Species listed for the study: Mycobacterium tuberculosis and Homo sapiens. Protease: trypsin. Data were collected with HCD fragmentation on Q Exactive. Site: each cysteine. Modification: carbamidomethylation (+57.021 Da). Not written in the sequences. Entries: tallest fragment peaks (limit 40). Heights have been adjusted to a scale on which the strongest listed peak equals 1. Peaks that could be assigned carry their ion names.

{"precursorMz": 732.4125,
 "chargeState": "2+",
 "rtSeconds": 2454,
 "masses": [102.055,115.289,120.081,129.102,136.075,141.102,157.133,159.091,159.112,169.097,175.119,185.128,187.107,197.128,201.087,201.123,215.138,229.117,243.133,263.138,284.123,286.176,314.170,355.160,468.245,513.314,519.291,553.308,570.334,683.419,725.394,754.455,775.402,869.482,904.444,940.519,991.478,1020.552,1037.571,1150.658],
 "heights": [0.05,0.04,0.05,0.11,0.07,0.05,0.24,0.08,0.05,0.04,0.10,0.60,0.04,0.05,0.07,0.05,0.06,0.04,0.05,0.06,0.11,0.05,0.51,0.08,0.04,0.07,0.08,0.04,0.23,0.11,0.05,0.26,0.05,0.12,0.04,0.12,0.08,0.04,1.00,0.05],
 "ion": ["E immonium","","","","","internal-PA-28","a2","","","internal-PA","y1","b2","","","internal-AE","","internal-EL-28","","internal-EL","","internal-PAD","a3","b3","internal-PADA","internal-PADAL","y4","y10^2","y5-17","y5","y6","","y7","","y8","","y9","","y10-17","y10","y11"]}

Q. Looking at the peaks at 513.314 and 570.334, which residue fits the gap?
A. The difference is 57.020, which corresponds to glycine (G), residue mass 57.021.

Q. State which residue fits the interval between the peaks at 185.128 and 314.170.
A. The residue mass of glutamate (E) is 129.043, which matches the gap of 129.042.

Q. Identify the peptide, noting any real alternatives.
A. LAELPADALGPLQR
Assignment confidence: 99%